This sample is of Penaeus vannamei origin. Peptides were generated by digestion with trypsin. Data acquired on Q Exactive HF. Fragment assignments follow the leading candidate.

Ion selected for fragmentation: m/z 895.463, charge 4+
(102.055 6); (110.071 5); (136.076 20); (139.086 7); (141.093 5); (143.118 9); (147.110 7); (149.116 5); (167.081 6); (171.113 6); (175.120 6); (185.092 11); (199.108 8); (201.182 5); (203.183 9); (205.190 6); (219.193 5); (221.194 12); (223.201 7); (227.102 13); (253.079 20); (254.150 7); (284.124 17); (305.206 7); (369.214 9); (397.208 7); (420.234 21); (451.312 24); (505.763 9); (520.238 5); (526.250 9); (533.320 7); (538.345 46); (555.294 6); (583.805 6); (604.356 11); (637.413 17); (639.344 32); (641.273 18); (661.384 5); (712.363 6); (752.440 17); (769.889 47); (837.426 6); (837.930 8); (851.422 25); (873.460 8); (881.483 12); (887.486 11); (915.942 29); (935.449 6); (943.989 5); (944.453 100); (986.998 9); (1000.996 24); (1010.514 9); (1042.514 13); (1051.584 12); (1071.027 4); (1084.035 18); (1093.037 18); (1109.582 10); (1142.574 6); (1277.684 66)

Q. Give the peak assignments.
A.
m/z 451.31: y_1 +K(itraq8)
m/z 538.35: y_2 +S
m/z 637.41: y_3 +V
m/z 752.44: y_4 +D
m/z 881.48: y_5 +E
m/z 1051.58: y_7 +GL
m/z 1277.68: y_9 +PE
m/z 639.34: y_9 2+
m/z 420.23: b_1 +(itraq8)-D
m/z 533.32: b_2 +I
m/z 604.36: b_3 +A
m/z 661.38: b_4 +G
m/z 873.46: b_6 +PD
m/z 1010.51: b_7 +H
m/z 505.76: b_7 2+
m/z 1109.58: b_8 +V
m/z 555.29: b_8 2+
m/z 583.81: b_9 2+ +G
m/z 712.36: b_12 2+ +LGS
m/z 769.89: b_13 2+ +D
m/z 851.42: b_14 2+ +Y
m/z 915.94: b_15 2+ +E
m/z 944.45: b_16 2+ +G
m/z 1001.00: b_17 2+ +I
m/z 935.45: b_16-H2O 2+
m/z 1042.51: b_18-H2O 2+
m/z 1093.04: b_19-H2O 2+
m/z 1142.57: b_20-H2O 2+
m/z 143.12: int GL-CO
m/z 171.11: int GL
m/z 199.11: int PE-CO
m/z 227.10: int PE
m/z 284.12: int PEG
m/z 397.21: int PEGL
m/z 526.25: int PEGLE
m/z 641.27: int PEGLED
m/z 102.06: imm E
m/z 110.07: imm H
m/z 136.08: imm Y

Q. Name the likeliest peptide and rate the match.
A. (itraq8)-DIAGPDHVGLGSDYEGITTVPEGLEDVSK(itraq8) - almost certain

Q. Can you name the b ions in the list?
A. b1, b2, b3, b4, b6, b7, b8, b9, b12, b13, b14, b15, b16 and b17.

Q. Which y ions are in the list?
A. y1, y2, y3, y4, y5, y7 and y9.

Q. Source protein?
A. Dipeptidase (C7M84_020850, A0A3R7P503), residues 368 to 396.

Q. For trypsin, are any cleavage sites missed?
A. The peptide contains none.